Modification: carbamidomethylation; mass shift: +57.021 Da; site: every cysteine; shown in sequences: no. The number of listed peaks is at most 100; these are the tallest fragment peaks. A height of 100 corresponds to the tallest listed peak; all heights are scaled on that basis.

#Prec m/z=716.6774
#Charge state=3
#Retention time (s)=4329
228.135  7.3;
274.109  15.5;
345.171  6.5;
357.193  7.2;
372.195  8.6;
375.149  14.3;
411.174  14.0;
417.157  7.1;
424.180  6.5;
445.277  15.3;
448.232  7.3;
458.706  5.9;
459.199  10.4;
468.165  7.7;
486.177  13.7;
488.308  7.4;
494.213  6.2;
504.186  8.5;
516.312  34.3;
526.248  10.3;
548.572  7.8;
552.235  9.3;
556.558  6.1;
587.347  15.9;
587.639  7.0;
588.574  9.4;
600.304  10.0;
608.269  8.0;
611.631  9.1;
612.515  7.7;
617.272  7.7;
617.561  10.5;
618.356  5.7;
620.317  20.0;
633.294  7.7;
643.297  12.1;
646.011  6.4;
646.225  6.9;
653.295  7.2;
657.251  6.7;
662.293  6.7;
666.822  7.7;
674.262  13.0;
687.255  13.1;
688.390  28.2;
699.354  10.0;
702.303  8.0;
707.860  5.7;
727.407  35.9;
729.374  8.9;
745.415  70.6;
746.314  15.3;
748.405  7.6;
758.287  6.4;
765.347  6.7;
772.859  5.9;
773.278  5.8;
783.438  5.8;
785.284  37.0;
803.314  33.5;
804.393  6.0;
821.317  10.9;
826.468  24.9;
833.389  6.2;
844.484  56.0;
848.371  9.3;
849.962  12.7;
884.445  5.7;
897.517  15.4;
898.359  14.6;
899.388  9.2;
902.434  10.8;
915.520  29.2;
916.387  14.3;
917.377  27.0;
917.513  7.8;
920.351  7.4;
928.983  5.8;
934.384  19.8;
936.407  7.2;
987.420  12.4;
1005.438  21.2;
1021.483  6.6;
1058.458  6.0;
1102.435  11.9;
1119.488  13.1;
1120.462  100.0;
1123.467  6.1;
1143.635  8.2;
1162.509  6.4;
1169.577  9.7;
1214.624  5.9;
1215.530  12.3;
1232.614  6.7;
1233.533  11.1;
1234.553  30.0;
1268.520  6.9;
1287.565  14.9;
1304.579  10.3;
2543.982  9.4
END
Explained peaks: 228.135 (internal-AVG); 375.149 (b4); 417.157 (internal-GETE); 445.277 (y4); 486.177 (b5-H2O); 504.186 (b5); 516.312 (y5); 587.347 (y6); 688.390 (y7); 727.407 (y8-H2O); 745.415 (y8); 803.314 (b8-H2O); 821.317 (b8); 826.468 (y9-H2O); 844.484 (y9); 897.517 (y10-H2O); 915.520 (y10); 916.387 (b9-H2O); 928.983 (y19-H2O++); 934.384 (b9); 987.420 (b10-H2O); 1005.438 (b10); 1102.435 (b11-H2O); 1120.462 (b11); 1143.635 (y12); 1215.530 (b12-H2O); 1233.533 (b12); 1304.579 (b13)
Leading candidate: SGETEDTTIADLAVGTAAGQIK [0.90]
Chemical formula: C89H150N24O37
Precursor mass error: -22.8 ppm
Measured neutral mass: 2147.010 Da
Order taken from the database: S1-T4, D6-T8, G19-K22

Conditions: Peptides were generated by digestion with trypsin. Instrument for these spectra: timsTOF Pro.